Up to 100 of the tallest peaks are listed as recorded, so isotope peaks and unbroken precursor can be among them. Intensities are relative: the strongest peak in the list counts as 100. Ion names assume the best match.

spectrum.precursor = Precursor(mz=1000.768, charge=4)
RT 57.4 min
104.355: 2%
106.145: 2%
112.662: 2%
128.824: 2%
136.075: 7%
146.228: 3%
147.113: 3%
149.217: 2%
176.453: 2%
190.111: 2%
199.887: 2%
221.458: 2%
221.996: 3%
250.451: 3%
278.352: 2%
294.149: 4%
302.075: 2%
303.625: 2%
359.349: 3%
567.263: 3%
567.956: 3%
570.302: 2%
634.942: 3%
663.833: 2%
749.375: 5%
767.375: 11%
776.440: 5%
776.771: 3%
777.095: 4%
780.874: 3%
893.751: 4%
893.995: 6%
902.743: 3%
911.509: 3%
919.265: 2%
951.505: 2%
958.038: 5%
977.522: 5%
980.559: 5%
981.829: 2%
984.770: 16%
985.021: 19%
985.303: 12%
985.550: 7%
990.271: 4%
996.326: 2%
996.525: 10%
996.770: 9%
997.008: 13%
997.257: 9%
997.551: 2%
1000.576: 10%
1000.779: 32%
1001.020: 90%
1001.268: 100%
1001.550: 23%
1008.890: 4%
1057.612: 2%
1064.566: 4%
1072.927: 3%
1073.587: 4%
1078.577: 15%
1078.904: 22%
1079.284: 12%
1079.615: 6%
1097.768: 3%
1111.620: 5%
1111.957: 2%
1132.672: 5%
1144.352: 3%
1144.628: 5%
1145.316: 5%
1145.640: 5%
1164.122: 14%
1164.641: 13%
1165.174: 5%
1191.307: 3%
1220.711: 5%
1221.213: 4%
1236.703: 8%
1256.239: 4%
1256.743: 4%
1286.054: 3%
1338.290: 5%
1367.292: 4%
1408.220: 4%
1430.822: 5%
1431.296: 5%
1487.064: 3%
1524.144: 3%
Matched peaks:
| m/z | ion |
|---|---|
| 147.113 | y1 +K |
| 294.149 | y2 +M(+15.99) |
| 570.302 | y4 +YL |
| 1164.122 | y20²⁺ |
| 776.440 | y20³⁺ |
| 1078.577 | y28³⁺ |
| 1111.620 | y29³⁺ +V |
| 567.263 | b6 |
| 767.375 | b8 +TV |
| 977.522 | b10 +PI |
| 663.833 | b13²⁺ +YEG |
| 780.874 | b15²⁺ +YA |
| 749.375 | b8-H2O |
| 996.525 | parent-NH3⁴⁺ |
| 1000.779 | parent⁴⁺ |
| 136.075 | Imm-Y |
| 776.771 | y20³⁺ iso1 |
| 996.770 | parent-NH3⁴⁺ iso1 |
| 1078.904 | y28³⁺ iso1 |
| 1111.957 | y29³⁺ iso1 |
Likeliest peptide: GDGVTHTVPIYEGYALPHAILRLDLAGRDLTDYLM(+15.99)K (90%)
Modifications: oxidation on M35
Calculated monoisotopic mass: 3999.0564 Da
Stretches of unproven order: G1-H6, P9-I10, Y11-G13, Y14-A15, P17-D32, Y33-L34

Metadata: Species: Homo sapiens. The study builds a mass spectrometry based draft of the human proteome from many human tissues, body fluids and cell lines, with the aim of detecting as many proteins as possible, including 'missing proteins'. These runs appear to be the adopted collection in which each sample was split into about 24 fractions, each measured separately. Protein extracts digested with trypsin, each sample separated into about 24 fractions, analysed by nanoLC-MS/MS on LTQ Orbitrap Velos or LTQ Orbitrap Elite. Tandem mass spectra were obtained by HCD.